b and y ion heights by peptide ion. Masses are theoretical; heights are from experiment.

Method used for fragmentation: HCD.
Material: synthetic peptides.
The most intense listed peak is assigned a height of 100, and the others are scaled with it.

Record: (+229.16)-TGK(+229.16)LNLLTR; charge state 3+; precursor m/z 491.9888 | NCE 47
175.119|67.0 y1
276.167|9.0 y2
331.218|7.0 b1
373.252|27.0 b3^2
388.239|5.0 b2
389.251|9.0 y3
429.794|26.0 b4^2
486.816|100.0 b5^2
502.335|7.0 y4
543.358|12.0 b6^2
543.863|9.0 y7^2
572.374|6.0 y8^2
599.900|1.0 b7^2
616.378|8.0 y5
650.424|5.0 b8^2
729.462|6.0 y6
972.624|2.0 b5

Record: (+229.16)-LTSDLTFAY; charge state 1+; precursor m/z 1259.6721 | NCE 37
343.254|23.0 b1
444.302|13.0 b2
531.334|7.0 b3
646.361|100.0 b4
759.445|20.0 b5
860.493|15.0 b6
1007.561|4.0 b7
1078.598|1.0 b8

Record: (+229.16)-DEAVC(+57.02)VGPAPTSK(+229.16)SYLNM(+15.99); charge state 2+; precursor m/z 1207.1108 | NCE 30
280.096|6.2 y2
345.197|37.5 b1
474.240|37.5 b2
545.277|56.2 b3
644.345|100.0 b4
804.376|87.5 b5
885.977|37.5 b13^2
903.444|100.0 b6
929.493|31.2 b14^2
960.466|56.2 b7
1011.024|43.8 b15^2
1057.519|6.2 b8
1067.566|68.8 b16^2
1124.588|62.5 b17^2
1128.556|50.0 b9
1285.666|31.2 y9
1326.656|6.2 b11
1453.756|18.8 y11
1510.777|31.2 y12
1769.876|6.2 y14

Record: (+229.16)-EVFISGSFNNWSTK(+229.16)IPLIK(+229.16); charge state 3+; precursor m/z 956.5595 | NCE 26
359.213|25.0 b1
376.276|36.0 y1
458.281|21.0 b2
489.360|10.0 y2
585.423|6.0 y6^2
602.444|3.0 y3
605.350|24.0 b3
635.947|8.0 y7^2
679.463|13.0 y8^2
699.497|100.0 y4
718.434|24.0 b4
772.502|9.0 y9^2
805.466|13.0 b5
812.581|17.0 y5
829.524|6.0 y10^2
862.487|4.0 b6
886.545|5.0 y11^2
949.519|8.0 b7
960.080|3.0 y12^2
1003.596|3.0 y13^2
1028.549|53.0 b14^2
1032.106|12.0 y14^2
1075.622|25.0 y15^2
1085.091|63.0 b15^2
1096.588|4.0 b8
1132.164|10.0 y16^2
1169.839|4.0 y6
1190.159|12.0 b17^2
1205.699|20.0 y17^2
1210.631|5.0 b9
1246.701|12.0 b18^2
1255.233|13.0 y18^2
1270.886|5.0 y7
1324.673|9.0 b10
1510.753|4.0 b11
1597.785|2.0 b12

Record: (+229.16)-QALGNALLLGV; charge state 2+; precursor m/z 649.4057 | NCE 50
118.086|3.0 y1
175.108|7.0 y2
288.192|1.0 y3
358.229|33.0 b1
401.276|8.0 y4
429.266|52.0 b2
514.360|5.0 y5
542.350|33.0 b3
599.371|33.0 b4
713.414|100.0 b5
756.461|19.0 y8
784.451|43.0 b6
869.545|3.0 y9
897.536|5.0 b7

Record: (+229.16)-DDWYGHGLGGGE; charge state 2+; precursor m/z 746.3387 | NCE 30
148.060|6.0 y1
205.082|7.0 y2
262.103|5.0 y3
319.125|11.0 y4
345.197|13.0 b1
432.209|5.0 y5
460.224|26.0 b2
489.230|10.0 y6
502.227|32.0 b6^2
530.738|100.0 b7^2
587.280|18.0 b8^2
615.791|15.0 b9^2
626.289|9.0 y7
644.301|10.0 b10^2
646.303|12.0 b3
672.812|10.0 b11^2
683.311|5.0 y8
809.367|13.0 b4
866.388|32.0 b5
1003.447|8.0 b6
1032.453|2.0 y10
1060.469|3.0 b7

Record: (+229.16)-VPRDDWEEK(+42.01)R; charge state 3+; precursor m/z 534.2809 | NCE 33
175.119|13.0 y1
291.700|5.0 b3^2
329.239|14.0 b1
345.224|27.0 y2
349.213|15.0 b4^2
395.198|1.0 y5^2
406.727|100.0 b5^2
474.267|13.0 y3
499.766|3.0 b6^2
564.288|14.0 b7^2
603.310|14.0 y4
628.809|31.0 b8^2
636.802|10.0 y9^2
713.862|8.0 b9^2
789.389|31.0 y5
904.416|4.0 y6
1019.443|2.0 y7

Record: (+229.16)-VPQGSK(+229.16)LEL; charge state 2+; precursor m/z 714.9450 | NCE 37
329.239|100.0 b1
426.291|1.0 b2
502.303|2.0 y7^2
528.334|6.0 b6^2
550.829|16.0 y8^2
554.350|3.0 b3
584.876|5.0 b7^2
611.371|1.0 b4
649.398|11.0 b8^2
698.403|1.0 b5
731.486|4.0 y4
818.518|3.0 y5
875.540|12.0 y6
1003.599|4.0 y7
1100.651|69.0 y8

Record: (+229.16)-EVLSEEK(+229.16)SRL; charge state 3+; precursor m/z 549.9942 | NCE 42
132.102|11.0 y1
288.203|6.0 y2
359.213|88.0 b1
366.750|21.0 y4^2
375.235|19.0 y3
431.271|24.0 y5^2
458.281|100.0 b2
495.793|3.0 y6^2
539.309|20.0 y7^2
571.365|51.0 b3
595.851|16.0 y8^2
637.374|25.0 b7^2
645.385|27.0 y9^2
658.397|29.0 b4
680.890|19.0 b8^2
787.440|20.0 b5
861.536|2.0 y5
916.482|11.0 b6
990.578|3.0 y6
1077.610|14.0 y7
1190.694|6.0 y8
1289.763|2.0 y9

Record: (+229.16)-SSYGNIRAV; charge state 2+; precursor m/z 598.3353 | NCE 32
118.086|5.0 y1
189.123|17.0 y2
317.202|22.0 b1
345.224|7.0 y3
404.234|16.0 b2
458.309|4.0 y4
504.277|100.0 b7^2
539.796|25.0 b8^2
567.298|21.0 b3
572.352|2.0 y5
624.319|18.0 b4
629.373|10.0 y6
738.362|46.0 b5
792.436|6.0 y7
851.446|17.0 b6
879.468|13.0 y8

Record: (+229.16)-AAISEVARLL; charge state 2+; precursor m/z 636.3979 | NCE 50
132.102|6.0 y1
245.186|9.0 y2
301.207|83.0 b1
372.244|100.0 b2
401.287|6.0 y3
472.324|4.0 y4
485.328|53.0 b3
571.393|11.0 y5
572.361|48.0 b4
700.435|4.0 y6
701.403|75.0 b5
787.467|7.0 y7
800.472|11.0 b6
871.509|5.0 b7
900.551|2.0 y8
971.588|3.0 y9

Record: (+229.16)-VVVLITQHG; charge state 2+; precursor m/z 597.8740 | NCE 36
213.098|100.0 y2
329.239|24.0 b1
341.157|4.0 y3
428.307|34.0 b2
442.204|10.0 y4
527.375|61.0 b3
555.289|2.0 y5
560.358|3.0 b8^2
640.460|79.0 b4
668.373|1.0 y6
753.544|32.0 b5
854.591|14.0 b6
866.509|1.0 y8
982.650|5.0 b7